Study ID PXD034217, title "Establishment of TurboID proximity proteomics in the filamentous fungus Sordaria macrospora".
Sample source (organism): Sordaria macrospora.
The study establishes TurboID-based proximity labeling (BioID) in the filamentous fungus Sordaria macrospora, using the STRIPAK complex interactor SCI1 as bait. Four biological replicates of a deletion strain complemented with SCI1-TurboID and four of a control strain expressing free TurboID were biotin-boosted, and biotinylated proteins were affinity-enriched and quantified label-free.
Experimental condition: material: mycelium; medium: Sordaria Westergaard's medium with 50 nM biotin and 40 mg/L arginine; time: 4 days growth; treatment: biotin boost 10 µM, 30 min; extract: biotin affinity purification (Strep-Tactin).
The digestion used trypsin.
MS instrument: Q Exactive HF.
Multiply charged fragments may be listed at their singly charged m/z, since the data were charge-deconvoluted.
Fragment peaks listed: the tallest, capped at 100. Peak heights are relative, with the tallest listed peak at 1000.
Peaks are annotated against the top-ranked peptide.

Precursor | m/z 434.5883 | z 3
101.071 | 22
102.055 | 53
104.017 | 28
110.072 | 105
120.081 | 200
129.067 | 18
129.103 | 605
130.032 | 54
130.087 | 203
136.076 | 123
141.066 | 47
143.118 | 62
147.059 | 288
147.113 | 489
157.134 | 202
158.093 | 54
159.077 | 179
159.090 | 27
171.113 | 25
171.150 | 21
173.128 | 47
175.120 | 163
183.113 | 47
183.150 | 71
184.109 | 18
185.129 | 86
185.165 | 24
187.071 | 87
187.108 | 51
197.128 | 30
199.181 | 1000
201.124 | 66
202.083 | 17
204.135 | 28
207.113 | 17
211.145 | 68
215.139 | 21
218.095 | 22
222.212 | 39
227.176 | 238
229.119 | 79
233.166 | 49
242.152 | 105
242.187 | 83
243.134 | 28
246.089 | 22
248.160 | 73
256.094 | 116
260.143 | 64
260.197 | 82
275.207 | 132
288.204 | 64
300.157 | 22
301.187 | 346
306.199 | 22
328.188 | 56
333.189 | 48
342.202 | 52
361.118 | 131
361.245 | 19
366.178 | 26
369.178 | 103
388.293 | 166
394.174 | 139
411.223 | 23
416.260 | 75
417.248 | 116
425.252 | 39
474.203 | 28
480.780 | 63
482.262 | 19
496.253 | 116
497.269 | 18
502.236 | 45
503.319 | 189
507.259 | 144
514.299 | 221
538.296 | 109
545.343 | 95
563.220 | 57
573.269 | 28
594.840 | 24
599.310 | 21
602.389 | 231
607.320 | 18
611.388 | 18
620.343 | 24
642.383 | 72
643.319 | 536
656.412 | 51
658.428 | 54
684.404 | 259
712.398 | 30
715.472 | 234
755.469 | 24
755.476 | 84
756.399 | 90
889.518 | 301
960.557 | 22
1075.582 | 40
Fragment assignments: 147.113 is y1 | 275.207 is y2 | 388.293 is y3 | 503.319 is y4 | 602.389 is y5 | 715.472 is y6 | 889.518 is y7 | 960.557 is y8 | 480.780 is y8++ | 1075.582 is y9 | 538.296 is y9++ | 594.840 is y10++ | 227.176 is b2 | 342.202 is b3 | 129.103 is y1-H2O | 130.087 is y1-NH3 | 199.181 is a2 | 300.157 is int(IDA) | 328.188 is int(LVD) | 361.118 is int(DAC[Propionamide]) | 474.203 is int(IDAC[Propionamide]) | 502.236 is int(C[Propionamide]LVD)
Best candidate: LIDAC[Propionamide]LVDLKK, highly likely, 90%
Modifications: propionamide on C5
Mass error: +0.5 ppm
Share of listed intensity explained: 42%
Cleavages seen: 10 of 10
Protein: Malate dehydrogenase (SMACR_08400, A0A8S8ZBS2)
Protein positions: 310-320
Precursor neutral mass: 1300.743 Da